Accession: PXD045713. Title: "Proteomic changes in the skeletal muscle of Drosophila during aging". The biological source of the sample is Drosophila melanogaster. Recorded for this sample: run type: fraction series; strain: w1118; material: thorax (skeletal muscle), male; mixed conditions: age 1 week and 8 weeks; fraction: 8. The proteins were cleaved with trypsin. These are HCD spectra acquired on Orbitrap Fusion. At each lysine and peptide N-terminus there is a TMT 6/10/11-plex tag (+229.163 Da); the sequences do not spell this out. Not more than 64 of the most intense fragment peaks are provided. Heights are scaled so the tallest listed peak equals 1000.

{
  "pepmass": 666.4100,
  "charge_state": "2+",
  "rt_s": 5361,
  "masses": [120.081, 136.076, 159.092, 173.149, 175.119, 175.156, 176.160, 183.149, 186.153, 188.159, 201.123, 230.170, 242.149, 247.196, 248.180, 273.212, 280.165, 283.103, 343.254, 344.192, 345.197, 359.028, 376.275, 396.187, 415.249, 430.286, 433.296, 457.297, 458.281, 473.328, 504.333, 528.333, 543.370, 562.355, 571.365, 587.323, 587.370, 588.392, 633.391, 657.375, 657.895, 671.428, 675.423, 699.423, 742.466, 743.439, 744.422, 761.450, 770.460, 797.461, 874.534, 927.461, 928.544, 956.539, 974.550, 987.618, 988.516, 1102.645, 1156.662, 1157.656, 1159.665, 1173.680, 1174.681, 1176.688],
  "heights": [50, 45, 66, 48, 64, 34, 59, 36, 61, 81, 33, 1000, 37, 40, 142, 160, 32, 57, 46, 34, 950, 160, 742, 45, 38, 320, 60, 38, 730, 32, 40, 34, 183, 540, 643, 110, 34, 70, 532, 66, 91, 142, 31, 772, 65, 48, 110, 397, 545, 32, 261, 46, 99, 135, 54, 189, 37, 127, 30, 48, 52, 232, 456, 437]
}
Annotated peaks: 376.28 is y1 +K, 562.36 is y2 +W, 633.39 is y3 +A, 761.45 is y4 +Q, 874.53 is y5 +L, 987.62 is y6 +L, 345.20 is b1 +D, 458.28 is b2 +L, 571.37 is b3 +L, 699.42 is b4 +Q, 770.46 is b5 +A, 956.54 is b6 +W, 743.44 is y4-18, 744.42 is y4-17, 430.29 is a2, 543.37 is a3, 671.43 is a4, 742.47 is a5, 928.54 is a6, 657.90 is p-17^2+, 242.15 is int. LQ, 159.09 is immonium W, 230.17 is tag ion
Likeliest peptide: DLLQAWK
Match confidence: firm, 99%
Monoisotopic mass: 1330.8015 Da
Precursor mass error: +3.0 ppm
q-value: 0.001
Species: Drosophila melanogaster
Neutral mass: 1330.805 Da
Order not fixed by the main ion series: none